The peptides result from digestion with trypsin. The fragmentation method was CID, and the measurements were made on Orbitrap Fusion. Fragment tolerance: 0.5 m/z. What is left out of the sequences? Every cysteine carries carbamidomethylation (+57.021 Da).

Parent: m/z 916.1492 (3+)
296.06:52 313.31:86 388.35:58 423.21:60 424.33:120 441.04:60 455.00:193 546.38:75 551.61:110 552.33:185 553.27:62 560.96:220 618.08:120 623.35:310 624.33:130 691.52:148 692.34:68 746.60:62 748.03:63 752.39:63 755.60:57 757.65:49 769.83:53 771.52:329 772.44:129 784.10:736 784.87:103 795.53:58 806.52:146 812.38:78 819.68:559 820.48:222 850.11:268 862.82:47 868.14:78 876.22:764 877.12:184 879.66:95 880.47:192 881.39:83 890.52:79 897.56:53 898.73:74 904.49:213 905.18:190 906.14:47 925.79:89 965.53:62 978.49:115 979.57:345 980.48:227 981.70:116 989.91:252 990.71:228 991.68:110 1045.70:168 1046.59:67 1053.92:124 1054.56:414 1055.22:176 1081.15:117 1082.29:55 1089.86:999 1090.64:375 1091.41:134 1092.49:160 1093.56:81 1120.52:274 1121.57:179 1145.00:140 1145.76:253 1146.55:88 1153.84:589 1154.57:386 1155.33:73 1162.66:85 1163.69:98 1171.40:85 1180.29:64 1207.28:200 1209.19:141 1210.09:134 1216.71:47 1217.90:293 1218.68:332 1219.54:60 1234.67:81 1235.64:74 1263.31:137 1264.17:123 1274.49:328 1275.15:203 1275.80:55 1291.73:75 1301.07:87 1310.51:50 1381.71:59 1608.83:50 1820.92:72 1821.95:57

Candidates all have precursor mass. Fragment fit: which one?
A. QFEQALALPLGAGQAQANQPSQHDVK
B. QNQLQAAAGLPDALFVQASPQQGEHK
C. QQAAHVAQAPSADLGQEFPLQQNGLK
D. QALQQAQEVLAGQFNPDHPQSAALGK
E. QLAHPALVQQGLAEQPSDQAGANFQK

D

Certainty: 99%
Peak assignments:
296.06: b3-NH3
313.31: b3
388.35: y4
423.21: b4-H2O
455.00: y9^2
546.38: y6
552.33: b5-NH3
553.27: b5-NH3 isotope
560.96: y11^2
618.08: y12^2
623.35: b6-NH3
624.33: b6-NH3 isotope
691.52: y13^2
746.60: y14-H2O^2
748.03: b14-H2O^2
755.60: y14^2
771.52: y8
772.44: y8 isotope
784.10: y15^2
812.38: y23^3
819.68: y16^2
850.11: y24^3
876.22: y17^2
880.47: b8-NH3
881.39: b8-NH3 isotope
890.52: y9-H2O
897.56: b8
925.79: y18^2
978.49: b9-H2O
979.57: b18-H2O^2 or b9-NH3
989.91: y19^2
1053.92: y20^2
1089.86: y21^2
1120.52: y11
1121.57: y11 isotope
1153.84: y22^2
1162.66: b11-H2O
1163.69: b11-NH3
1180.29: b22^2
1216.71: y12-H2O
1217.90: y23^2
1234.67: y12
1235.64: y12 isotope
1263.31: b24-H2O^2
1274.49: y24^2
1291.73: b25-H2O^2
1381.71: y13
1608.83: b15-H2O
1820.92: b17-H2O
1821.95: b17-H2O isotope